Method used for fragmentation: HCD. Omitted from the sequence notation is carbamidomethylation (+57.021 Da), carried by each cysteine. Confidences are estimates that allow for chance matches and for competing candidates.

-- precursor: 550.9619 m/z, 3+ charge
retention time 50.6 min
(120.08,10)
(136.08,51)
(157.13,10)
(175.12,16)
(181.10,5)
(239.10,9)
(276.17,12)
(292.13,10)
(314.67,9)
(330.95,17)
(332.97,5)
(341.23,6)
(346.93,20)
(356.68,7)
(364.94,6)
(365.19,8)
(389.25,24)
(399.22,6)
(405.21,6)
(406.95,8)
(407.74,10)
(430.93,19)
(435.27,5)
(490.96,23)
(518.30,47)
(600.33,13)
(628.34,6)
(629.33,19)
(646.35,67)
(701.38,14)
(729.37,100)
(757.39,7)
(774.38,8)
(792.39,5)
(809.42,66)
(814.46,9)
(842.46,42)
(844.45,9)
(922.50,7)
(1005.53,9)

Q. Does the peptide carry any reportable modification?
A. None to report.

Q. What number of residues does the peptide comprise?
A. It contains 13 residues.

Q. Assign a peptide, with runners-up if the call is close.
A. KSKQQEIYQELTR
ID confidence: very likely
Lower-ranked matches: none

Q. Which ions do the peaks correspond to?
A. 136.08 [imm Y], 175.12 [y1+], 276.17 [y2+], 292.13 [internal YQ], 314.67 [y5-H2O++], 389.25 [y3+], 405.21 [y6++], 518.30 [y4+], 628.34 [y5-H2O+], 629.33 [y5-NH3+], 646.35 [y5+], 792.39 [y6-NH3+], 809.42 [y6+], 922.50 [y7+]

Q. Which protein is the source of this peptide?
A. CD209 antigen (CD209, Q9NNX6), residues 186 to 198.

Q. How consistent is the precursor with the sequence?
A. Referenced to the computed m/z of 550.9652, the error is -5.9 ppm.